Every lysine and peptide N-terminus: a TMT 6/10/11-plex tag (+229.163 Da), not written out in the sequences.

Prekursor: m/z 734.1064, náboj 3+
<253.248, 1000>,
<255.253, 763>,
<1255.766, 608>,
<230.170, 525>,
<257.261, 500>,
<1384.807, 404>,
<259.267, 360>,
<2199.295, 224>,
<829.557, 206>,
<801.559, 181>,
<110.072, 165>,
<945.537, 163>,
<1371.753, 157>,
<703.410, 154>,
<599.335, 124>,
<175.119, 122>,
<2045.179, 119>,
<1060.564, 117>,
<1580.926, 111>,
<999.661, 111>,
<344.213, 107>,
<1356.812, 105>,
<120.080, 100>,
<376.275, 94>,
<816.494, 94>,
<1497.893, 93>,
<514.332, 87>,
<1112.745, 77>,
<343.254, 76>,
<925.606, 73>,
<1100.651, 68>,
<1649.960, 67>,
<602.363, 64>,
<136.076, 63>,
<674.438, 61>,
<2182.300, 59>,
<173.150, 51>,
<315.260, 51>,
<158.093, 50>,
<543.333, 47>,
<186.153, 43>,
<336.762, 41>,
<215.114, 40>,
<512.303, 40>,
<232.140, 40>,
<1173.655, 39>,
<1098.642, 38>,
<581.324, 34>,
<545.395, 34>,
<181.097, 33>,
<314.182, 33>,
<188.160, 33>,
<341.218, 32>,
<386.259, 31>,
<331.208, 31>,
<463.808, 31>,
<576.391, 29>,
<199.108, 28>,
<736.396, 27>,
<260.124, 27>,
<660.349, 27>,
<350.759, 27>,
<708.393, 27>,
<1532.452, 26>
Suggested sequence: LKEPTLDEITSALVGR
Reliability: confident, 99%
PTMs: only the fixed ones; Cleavages seen: 13 of 15; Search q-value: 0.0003; Precursor neutral mass: 2199.297 Da; Order taken from the database: S11-L13
Peak identities: 158.09 (y1-NH3) | 175.12 (y1) | 215.11 (y2-NH3) | 230.17 (cleaved tag) | 232.14 (y2) | 260.12 (internal TSA) | 314.18 (y3-NH3) | 315.26 (a1) | 331.21 (y3) | 341.22 (internal ALVG) | 343.25 (b1) | 350.76 (b2^2+) | 463.81 (b4^2+) | 514.33 (b5^2+) | 602.36 (y6) | 703.41 (y7) | 801.56 (a3) | 816.49 (y8) | 829.56 (b3) | 945.54 (y9) | 1060.56 (y10) | 1100.65 (prec^2+) | 1173.66 (y11) | 1255.77 (b7) | 1356.81 (a8) | 1371.75 (y13) | 1384.81 (b8) | 1497.89 (b9) | 1580.93 (b10-H2O)

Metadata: Source organism: Lathyrus oleraceus subsp. oleraceus. Proteolytic enzyme: trypsin. MS instrument: Q Exactive.